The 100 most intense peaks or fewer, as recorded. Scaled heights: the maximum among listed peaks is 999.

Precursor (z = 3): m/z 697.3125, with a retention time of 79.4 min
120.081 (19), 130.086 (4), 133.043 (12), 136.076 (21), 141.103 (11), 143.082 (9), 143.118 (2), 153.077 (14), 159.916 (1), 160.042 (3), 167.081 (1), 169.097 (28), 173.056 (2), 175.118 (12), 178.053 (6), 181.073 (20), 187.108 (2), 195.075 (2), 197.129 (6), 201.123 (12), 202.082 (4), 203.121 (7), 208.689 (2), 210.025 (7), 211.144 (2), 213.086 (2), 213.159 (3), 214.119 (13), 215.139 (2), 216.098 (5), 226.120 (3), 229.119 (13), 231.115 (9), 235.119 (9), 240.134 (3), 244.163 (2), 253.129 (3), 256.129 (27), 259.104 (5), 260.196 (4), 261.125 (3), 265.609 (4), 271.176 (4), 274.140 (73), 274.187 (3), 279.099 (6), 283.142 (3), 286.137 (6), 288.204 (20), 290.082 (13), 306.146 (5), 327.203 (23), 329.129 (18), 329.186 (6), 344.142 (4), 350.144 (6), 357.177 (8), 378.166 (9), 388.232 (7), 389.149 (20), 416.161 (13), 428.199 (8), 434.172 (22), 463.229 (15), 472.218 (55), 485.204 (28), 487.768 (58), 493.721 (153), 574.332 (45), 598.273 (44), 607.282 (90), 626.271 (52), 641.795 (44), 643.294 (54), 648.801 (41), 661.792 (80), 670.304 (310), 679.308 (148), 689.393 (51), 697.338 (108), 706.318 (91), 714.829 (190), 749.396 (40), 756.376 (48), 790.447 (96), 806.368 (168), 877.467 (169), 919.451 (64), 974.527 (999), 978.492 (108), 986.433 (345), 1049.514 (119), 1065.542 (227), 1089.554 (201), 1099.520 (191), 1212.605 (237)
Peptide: [Carbamyl]-HPHDIIDDINSGAVEC[Carbamidomethyl]PAS, probability 85% or something unlisted, probability 15%
Mods: carbamylation on the N-terminus and carbamidomethylation on C16
Elemental formula: C86H132N26O33S
Monoisotopic mass: 2088.9171 Da
Error: -0.7 ppm
Protein match: Large ribosomal subunit protein uL11 (RPL12, P30050)
Neutral mass: 2088.916 Da
Order taken from the database: P2-D4, S11-G12, V14-E15, P17-S19
Marked peaks: 133.04 [imm(C(cam))], 153.08 [a1], 181.07 [b1], 216.10 [SGA internal], 256.13 [y3-H2O], 259.10 [NSG internal], 265.61 [b4^2+], 274.14 [y3], 329.13 [C[Carbamidomethyl]PA internal], 350.14 [PHD internal], 357.18 [GAVE internal], 389.15 [VEC[Carbamidomethyl] internal], 416.16 [y4-H2O], 434.17 [y4], 463.23 [PHDI internal], 493.72 [b8^2+], 598.27 [b10-H2O^2+], 607.28 [b10^2+], 641.80 [b11-H2O^2+], 643.29 [b5], 670.30 [b12-H2O^2+], 679.31 [b12^2+], 706.32 [b13-NH3^2+], 714.83 [b13^2+], 756.38 [b6], 986.43 [b8], 1099.52 [b9]

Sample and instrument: organism=Homo sapiens. Protease used: trypsin. Data acquired on Q Exactive.